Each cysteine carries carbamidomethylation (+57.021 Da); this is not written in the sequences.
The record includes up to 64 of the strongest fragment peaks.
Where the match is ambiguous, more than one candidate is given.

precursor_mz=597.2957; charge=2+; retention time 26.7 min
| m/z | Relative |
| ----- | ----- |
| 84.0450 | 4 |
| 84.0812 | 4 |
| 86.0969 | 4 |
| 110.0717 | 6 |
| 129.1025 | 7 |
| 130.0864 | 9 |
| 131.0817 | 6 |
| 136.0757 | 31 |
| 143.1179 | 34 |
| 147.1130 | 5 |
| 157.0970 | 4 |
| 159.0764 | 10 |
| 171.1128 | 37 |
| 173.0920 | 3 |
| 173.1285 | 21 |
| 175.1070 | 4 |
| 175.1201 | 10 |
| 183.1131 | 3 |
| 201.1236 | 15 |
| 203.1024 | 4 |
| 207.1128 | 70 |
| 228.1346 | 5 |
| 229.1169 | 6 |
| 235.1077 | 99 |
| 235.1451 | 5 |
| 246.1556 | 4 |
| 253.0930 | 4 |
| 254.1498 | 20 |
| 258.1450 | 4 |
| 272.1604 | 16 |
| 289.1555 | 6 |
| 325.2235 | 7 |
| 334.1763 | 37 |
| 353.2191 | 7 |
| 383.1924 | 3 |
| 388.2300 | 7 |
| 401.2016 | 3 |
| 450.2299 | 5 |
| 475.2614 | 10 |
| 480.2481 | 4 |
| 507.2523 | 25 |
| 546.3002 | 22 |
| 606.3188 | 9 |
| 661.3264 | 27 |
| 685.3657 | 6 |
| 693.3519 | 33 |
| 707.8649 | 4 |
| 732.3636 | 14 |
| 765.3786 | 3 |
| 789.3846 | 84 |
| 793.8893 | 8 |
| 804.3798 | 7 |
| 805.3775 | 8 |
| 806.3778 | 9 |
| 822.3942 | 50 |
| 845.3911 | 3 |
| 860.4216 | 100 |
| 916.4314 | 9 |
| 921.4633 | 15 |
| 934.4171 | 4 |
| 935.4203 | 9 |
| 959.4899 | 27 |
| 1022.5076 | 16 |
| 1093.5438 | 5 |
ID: AYVAGADASAAAR
Assignment confidence: confident
Elemental formula: C50H80N16O18; Monoisotopic mass: 1192.5836 Da; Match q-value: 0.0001; Neutral mass: 1192.577 Da
Matched peaks:
- y10, 860.4216
- b2, 235.1077
- y9, 789.3846
- a2, 207.1128
- int(VA), 171.1128
- b3, 334.1763
- int(VA-CO), 143.1179
- Imm-Y, 136.0757
- y11, 959.4899
- y7, 661.3264
- y6, 546.3002
- y8, 732.3636
- int(AS), 159.0764
- y1, 175.1201
- y5, 475.2614
- y4, 388.2300
- int(AS-CO), 131.0817
- int(VAG), 228.1346
- y2, 246.1556
- y11++, 480.2481

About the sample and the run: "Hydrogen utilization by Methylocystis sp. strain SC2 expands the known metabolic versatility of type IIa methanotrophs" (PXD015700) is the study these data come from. The sample is from Methylocystis hydrogenophila. Conditions of this sample: strain: SC2; material: cells. The protease here was trypsin. The data come from Q Exactive.